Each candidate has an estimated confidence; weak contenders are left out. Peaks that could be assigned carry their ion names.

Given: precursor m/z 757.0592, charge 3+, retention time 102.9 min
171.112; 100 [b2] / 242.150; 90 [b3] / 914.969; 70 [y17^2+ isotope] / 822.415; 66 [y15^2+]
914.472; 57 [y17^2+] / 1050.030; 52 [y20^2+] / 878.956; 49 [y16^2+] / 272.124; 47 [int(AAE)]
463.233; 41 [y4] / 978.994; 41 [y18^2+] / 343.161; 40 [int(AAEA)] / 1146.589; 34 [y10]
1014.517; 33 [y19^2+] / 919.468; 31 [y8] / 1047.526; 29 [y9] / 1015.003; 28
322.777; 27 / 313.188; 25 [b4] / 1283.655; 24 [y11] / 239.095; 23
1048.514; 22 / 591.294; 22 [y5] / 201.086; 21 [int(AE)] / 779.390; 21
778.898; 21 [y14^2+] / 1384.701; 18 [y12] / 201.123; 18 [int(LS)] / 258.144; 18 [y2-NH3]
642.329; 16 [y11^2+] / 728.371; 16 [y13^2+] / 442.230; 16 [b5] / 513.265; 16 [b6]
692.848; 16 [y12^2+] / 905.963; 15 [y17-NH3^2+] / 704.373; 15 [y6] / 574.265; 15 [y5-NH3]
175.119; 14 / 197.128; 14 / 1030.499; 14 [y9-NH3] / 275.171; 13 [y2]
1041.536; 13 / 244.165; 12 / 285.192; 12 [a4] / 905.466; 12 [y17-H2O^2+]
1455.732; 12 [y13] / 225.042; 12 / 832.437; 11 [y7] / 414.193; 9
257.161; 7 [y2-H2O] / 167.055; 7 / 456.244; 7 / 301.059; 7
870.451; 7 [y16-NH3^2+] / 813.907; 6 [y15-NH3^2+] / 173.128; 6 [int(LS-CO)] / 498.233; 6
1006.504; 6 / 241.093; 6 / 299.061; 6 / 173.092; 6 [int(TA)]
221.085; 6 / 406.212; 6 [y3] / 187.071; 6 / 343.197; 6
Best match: AVAAEALSTATHVQSQLQGMQK
Certainty: 99%
Modifications: none
Formula: C95H161N29O33S
Calculated mass: 2268.1532 Da
Precursor mass error: +1.1 ppm
Matched intensity: 82%
Bond coverage: 19 of 21
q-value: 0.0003
Source protein: Laminin subunit alpha-5 (Lama5, Q61001)
Taxon: Mus musculus
Observed mass: 2268.156 Da
Residues whose order the peaks leave open: A1-V2, Q21-K22

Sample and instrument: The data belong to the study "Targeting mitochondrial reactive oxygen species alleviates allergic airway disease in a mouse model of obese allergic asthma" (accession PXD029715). Species in the dataset: Bos taurus and Mus musculus. Lung lysate with NEM and DCP-Bio1; Neutravidin pull-down of sulfenylated proteins; short SDS-PAGE, in-gel trypsin digestion; EASY-nLC 1200 C18 150 min gradient; Q Exactive Plus DDA Top10 HCD. Sample details: material: lung tissue; extract: DCP-Bio1 pull-down of cysteine-sulfenylated proteins. Proteins were subjected to digestion with trypsin. Spectrometer: Q Exactive Plus.